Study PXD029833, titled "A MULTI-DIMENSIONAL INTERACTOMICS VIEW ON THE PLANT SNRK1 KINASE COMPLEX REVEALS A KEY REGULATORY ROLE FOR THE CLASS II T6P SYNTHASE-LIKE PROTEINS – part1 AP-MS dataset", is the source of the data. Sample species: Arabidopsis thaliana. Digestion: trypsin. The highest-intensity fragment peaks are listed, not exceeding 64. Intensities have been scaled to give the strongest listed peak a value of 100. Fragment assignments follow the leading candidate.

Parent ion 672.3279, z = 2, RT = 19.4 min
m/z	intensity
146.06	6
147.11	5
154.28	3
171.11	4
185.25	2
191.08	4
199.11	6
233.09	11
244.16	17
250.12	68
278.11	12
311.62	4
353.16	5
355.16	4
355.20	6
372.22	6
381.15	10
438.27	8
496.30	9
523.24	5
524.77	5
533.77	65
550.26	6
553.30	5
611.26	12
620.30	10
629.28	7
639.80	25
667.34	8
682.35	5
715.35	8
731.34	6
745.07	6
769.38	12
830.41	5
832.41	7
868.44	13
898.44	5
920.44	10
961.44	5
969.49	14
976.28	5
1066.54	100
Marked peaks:
147.11,y1 +K
438.27,y3 +YK
553.30,y4 +D
769.38,y6 +SE
868.44,y7 +V
969.49,y8 +T
1066.54,y9 +P
533.77,y9++
278.11,b2 +NY
524.77,y9-H2O++
250.12,a2
171.11,internal-PT-CO
199.11,internal-PT
629.28,internal-PTVSED
Candidates, best first:
#1 NYPTVSEDYKK (confidence 99%)
Formula: C60H90N14O21; Share of listed intensity explained: 60%; Cleavages seen: 7 of 10; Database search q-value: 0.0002; Protein: L-ascorbate peroxidase 1, cytosolic (APX1, Q05431); Protein positions: 4-14
Further peaks fit a co-eluting peptide: DAGHMVPM[Oxidation]DQPK, 2+, precursor 671.30. Ions: y2 244.16, y3 372.22, b4 381.15, b6 611.26, y6 731.34, y7 830.41, y8 961.44